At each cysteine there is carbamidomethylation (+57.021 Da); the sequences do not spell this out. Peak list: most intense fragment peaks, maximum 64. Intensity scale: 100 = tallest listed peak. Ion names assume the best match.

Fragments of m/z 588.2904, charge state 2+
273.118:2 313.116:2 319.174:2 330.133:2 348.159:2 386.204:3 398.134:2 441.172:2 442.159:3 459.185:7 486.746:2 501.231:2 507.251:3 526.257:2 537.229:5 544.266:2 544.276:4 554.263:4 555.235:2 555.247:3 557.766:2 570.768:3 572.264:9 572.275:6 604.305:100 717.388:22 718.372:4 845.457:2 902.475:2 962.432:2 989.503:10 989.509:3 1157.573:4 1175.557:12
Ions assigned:
y3 +GSR	319.174
y5 +ST	507.251
y6 +P	604.305
y7 +L	717.388
y8 +Q	845.457
y9 +G	902.475
y10 +S	989.503
b5	459.185
b6 +L	572.264
y10-NH3^2+	486.746
b4-H2O	313.116
b5-H2O	441.172
b5-NH3	442.159
b6-H2O	554.263
b6-NH3	555.235
a6	544.276
int(SGQ)	273.118
int(SGQL)	386.204
Possible peptides:
- ADSGQLPSTGSR (99%)
Modifications: none; Formula: C46H78N16O20; Precursor mass error: +7.2 ppm; Backbone bonds with an ion: 7 of 11; Precursor neutral mass: 1174.566 Da

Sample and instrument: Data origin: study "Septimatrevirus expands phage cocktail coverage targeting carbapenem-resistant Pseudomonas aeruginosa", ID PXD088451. Protein cleavage by trypsin. Instrument of acquisition: timsTOF HT.